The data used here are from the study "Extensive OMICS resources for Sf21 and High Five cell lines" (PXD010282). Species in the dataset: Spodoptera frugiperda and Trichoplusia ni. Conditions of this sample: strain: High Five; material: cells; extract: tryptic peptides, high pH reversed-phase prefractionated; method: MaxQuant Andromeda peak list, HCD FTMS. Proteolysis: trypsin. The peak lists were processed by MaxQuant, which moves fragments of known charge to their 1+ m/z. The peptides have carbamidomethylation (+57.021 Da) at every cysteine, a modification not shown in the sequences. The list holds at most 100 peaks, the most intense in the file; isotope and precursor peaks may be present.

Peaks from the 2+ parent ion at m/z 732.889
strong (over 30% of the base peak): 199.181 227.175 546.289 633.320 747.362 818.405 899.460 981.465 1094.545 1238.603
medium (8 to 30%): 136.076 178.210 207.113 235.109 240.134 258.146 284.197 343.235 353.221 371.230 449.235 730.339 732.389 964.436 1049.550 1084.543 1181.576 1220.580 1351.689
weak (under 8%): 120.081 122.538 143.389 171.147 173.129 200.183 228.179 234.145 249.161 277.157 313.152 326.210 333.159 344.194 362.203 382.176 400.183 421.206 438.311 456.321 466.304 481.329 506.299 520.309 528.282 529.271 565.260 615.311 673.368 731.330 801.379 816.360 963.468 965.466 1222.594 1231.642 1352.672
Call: ILGSLYANSPSQSK
Estimated confidence: almost certain, 99%
Runners-up: none in contention
Calculated mass: 1463.7620 Da | Backbone bonds with an ion: 12 of 13 | Neutral mass: 1463.763 Da | Stretches of unproven order: S13-K14
Ions assigned:
136.076 immonium Y
199.181 a2
200.183 a2+i
207.113 YA-28 internal
227.175 b2
228.179 b2+i
234.145 y2
235.109 YA internal
240.134 LGS-18 internal
249.161 LY-28 internal
258.146 LGS internal
277.157 LY internal
284.197 b3
313.152 PSQ internal
343.235 a4
344.194 y3-18
353.221 b4-18
362.203 y3
371.230 b4
400.183 SPSQ internal
421.206 GSLY internal
449.235 y4
466.304 b5-18
528.282 y5-18
546.289 y5
615.311 y6-18
633.320 y6
730.339 y7-17
747.362 y7
801.379 y8-17
818.405 y8
964.436 y9-17
981.465 y9
1094.545 y10
1181.576 y11
1220.580 y12-18
1231.642 b12
1238.603 y12
1351.689 y13